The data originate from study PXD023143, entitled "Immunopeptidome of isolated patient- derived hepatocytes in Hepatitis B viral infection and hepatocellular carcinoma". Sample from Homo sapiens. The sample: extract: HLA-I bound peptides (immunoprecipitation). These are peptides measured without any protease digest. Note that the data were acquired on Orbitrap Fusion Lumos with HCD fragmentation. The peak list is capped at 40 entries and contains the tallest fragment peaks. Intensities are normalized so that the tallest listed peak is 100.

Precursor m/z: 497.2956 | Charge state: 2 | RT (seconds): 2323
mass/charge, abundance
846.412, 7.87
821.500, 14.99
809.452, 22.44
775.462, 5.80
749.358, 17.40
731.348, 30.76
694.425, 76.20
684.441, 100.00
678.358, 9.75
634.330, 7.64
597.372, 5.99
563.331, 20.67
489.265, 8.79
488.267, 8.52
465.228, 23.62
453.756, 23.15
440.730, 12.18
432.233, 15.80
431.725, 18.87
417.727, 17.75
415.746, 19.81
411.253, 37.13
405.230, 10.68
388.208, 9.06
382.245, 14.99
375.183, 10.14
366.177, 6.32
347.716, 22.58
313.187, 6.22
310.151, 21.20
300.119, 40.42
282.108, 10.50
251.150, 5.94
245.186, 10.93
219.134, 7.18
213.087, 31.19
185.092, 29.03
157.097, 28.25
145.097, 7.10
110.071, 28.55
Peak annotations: 219.134 is y2, 684.441 is y6, 821.500 is y7, 411.253 is y7++, 310.151 is b3, 775.462 is b7, 145.097 is a2, 110.071 is H immonium
Plausible peptides:
1) TAHPRVLTV [strong]
Modified residues: none
Explained intensity: 28%
Cleavages seen: 3 of 8
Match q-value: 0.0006
Species: Homo sapiens
Precursor neutral mass: 992.577 Da
Order not fixed by the main ion series: T1-A2, P4-L7, T8-V9
Another precursor seems to contribute: SPDPSKHLL [z=2] - 185.092 is b2, 245.186 is y2, 300.119 is b3, 382.245 is y3, 597.372 is y5, 694.425 is y6, 749.358 is b7, 809.452 is y7